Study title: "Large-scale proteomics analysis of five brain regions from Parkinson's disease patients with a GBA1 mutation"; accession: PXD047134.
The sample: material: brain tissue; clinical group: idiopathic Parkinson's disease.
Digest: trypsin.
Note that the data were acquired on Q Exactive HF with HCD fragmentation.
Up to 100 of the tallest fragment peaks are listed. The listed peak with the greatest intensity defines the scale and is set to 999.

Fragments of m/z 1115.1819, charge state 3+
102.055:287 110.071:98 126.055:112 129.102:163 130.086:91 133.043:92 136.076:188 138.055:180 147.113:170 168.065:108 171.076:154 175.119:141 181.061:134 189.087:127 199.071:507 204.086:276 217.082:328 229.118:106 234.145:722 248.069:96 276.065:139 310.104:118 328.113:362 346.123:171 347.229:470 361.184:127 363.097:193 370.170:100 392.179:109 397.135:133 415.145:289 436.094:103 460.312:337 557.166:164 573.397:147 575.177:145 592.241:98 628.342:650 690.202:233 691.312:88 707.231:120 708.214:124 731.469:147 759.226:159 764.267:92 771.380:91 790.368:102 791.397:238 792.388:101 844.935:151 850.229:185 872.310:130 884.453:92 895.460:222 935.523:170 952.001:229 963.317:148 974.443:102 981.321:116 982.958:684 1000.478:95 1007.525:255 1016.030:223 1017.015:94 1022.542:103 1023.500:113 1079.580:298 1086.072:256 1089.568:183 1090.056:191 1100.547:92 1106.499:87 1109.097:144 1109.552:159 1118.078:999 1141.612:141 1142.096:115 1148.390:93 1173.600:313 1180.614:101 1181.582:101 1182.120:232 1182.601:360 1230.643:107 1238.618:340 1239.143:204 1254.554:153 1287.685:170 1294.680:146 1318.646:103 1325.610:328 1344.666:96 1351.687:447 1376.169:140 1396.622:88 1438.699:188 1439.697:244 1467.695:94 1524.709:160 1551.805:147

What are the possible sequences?
ESESC(cam)DC(cam)LQGFQLTHSLGGGTGSGM(ox)GTLLISK
Assignment confidence: 0.99

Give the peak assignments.
m/z 102.055: a1
m/z 110.071: immonium H
m/z 129.102: y1-H2O
m/z 130.086: y1-NH3
m/z 133.043: immonium C(cam)
m/z 147.113: y1
m/z 189.087: a2
m/z 199.071: b2-H2O
m/z 217.082: b2
m/z 234.145: y2
m/z 248.069: internal-SC(cam)
m/z 276.065: internal-C(cam)D
m/z 328.113: b3-H2O
m/z 346.123: b3
m/z 347.229: y3
m/z 363.097: internal-SC(cam)D
m/z 415.145: b4-H2O
m/z 436.094: internal-C(cam)DC(cam)
m/z 460.312: y4
m/z 573.397: y5
m/z 575.177: b5-H2O
m/z 690.202: b6-H2O
m/z 708.214: b6
m/z 731.469: y7
m/z 844.935: y18++
m/z 850.229: b7-H2O
m/z 895.460: y19++
m/z 935.523: y9
m/z 952.001: y20++
m/z 963.317: b8-H2O
m/z 981.321: b8
m/z 1007.525: y21-NH3++
m/z 1016.030: y21++
m/z 1079.580: y11
m/z 1086.072: y23-CH4SO++
m/z 1089.568: y22++
m/z 1109.552: y23-NH3++
m/z 1118.078: y23++
m/z 1148.390: b10-H2O
m/z 1173.600: y24-NH3++
m/z 1180.614: y12
m/z 1287.685: y15-CH4SO
m/z 1294.680: y14
m/z 1351.687: y15
m/z 1376.169: y27++
m/z 1551.805: y17
Likely interfering peptide: DLYANNVLSGGTTMYPGIADR, 2+, precursor 1114.54. Ions: y1 175.119, b2 229.118, y3 361.184, b3 392.179, y6 628.342, b7 790.368, y13 1325.610, y14 1438.699